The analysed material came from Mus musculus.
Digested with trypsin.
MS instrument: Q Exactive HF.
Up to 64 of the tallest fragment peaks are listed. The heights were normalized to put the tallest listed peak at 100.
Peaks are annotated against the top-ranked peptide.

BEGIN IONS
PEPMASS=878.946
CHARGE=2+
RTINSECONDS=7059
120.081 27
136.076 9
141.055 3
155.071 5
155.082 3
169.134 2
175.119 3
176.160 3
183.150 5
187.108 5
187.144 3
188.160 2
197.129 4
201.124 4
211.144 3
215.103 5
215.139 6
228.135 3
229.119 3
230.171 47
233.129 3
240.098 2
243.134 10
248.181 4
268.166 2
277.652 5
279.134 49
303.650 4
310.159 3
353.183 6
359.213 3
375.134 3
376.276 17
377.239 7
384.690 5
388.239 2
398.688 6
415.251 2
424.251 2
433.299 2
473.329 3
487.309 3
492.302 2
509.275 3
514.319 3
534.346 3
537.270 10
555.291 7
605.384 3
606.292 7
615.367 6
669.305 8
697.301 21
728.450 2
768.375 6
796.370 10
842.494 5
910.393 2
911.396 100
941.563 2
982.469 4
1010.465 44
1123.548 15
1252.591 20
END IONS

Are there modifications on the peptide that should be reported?
Reportable modification: yes; a TMT 6/10/11-plex tag on the N-terminus, carbamidomethylation on C2 and carbamidomethylation on C3.

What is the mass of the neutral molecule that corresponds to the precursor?
1755.877 Da, where the mass equals 2 times (m/z − 1.00728).

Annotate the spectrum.
* 279.13 = y(2)+ +PY
* 377.24 = b(1)+ +(+229.16)-F
* 537.27 = b(2)+ +C(+57.02)
* 697.30 = b(3)+ +C(+57.02)
* 796.37 = b(4)+ +V
* 911.40 = b(5)+ +D
* 1010.47 = b(6)+ +V
* 1123.55 = b(7)+ +L
* 1252.59 = b(8)+ +E
* 509.28 = a(2)+
* 669.31 = a(3)+
* 768.38 = a(4)+
* 982.47 = a(6)+
* 183.15 = int LP-CO
* 187.11 = int VD-CO
* 211.14 = int LP
* 215.10 = int VD
* 215.14 = int LE-CO
* 243.13 = int LE
* 375.13 = int C(+57.02)VD
* 120.08 = Imm-F
* 136.08 = Imm-Y
* 230.17 = cleaved tag

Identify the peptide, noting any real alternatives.
(+229.16)-FC(+57.02)C(+57.02)VDVLEILPY
Confidence: secure
Close rivals: none close